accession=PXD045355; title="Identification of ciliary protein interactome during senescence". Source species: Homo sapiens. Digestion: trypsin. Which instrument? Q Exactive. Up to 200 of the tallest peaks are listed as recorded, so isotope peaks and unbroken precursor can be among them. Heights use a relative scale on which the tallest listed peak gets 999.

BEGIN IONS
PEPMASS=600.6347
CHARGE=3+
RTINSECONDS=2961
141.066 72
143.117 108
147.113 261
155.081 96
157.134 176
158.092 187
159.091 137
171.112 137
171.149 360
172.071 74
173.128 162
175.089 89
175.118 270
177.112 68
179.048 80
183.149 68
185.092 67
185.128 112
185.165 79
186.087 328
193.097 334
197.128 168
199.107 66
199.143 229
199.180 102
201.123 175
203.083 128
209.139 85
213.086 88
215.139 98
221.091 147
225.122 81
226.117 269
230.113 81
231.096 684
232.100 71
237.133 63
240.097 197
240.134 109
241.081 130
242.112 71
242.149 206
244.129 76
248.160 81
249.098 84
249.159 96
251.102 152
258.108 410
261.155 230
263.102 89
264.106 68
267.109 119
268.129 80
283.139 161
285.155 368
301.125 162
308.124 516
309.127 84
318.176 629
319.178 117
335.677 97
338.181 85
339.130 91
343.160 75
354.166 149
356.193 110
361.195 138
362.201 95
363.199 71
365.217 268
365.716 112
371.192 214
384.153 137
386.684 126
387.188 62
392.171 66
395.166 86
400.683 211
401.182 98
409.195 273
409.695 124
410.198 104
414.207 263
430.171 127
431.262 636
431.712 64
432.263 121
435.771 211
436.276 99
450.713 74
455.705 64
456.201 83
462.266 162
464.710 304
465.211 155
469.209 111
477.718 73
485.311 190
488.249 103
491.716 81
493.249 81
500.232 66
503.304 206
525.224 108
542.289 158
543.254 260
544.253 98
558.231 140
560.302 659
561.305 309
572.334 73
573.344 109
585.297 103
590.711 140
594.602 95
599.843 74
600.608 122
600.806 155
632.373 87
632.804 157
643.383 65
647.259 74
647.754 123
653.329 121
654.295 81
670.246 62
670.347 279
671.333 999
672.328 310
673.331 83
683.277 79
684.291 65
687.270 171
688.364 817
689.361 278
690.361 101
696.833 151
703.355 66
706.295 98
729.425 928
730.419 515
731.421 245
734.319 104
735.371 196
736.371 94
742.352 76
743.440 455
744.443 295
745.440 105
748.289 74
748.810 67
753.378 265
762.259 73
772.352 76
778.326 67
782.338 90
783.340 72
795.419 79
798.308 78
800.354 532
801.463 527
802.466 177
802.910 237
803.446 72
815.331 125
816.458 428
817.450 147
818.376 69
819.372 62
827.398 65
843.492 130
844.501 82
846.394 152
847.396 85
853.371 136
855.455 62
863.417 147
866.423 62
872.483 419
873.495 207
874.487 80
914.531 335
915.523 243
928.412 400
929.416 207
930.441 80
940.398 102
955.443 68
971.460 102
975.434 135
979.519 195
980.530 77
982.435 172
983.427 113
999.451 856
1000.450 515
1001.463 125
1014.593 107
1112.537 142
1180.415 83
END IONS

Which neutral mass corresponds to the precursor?
Neutral mass: 1798.882 Da; formula: (m/z − 1.00728) × 3.

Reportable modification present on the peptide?
No, none to report.

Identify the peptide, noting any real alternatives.
IYHEQEQALQELGNK, probability 0.99

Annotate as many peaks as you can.
y6-NH3 671.333, b8 999.451, y6 688.364, y5 560.302, y4 431.262, y3 318.176, b6 800.354, b8 M+1 1000.450, y8 872.483, b7 928.412, LGN internal 285.155, y5 M+1 561.305, b7++ 464.710, y6-H2O 670.347, y13-H2O++ 753.378, b3 414.207, y1 147.113, b4 543.254, y2 261.155, LQE internal 371.192, b6++ 400.683, b7 M+1 929.416, b8-NH3 982.435, y5-H2O 542.289, b7++ M+1 465.211, b9 1112.537, YHEQ internal 558.231, YHE internal 430.171, y4 M+1 432.263, y3 M+1 319.178, a8 971.460, b4 M+1 544.253, b6++ M+1 401.182, y6-H2O++ 335.677, a2 249.159, b6-H2O 782.338, HEQ internal 395.166, b7-NH3++ 456.201, b5-NH3 654.295, b8-NH3++ 491.716, y2-NH3 244.129, b6-H2O M+1 783.340, b8++ 500.232, b6-NH3++ 392.171, b14++ 827.398, b7-H2O++ 455.705, y8-NH3 855.455

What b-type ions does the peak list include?
b3, b4, b6, b7, b8, b9 and b14.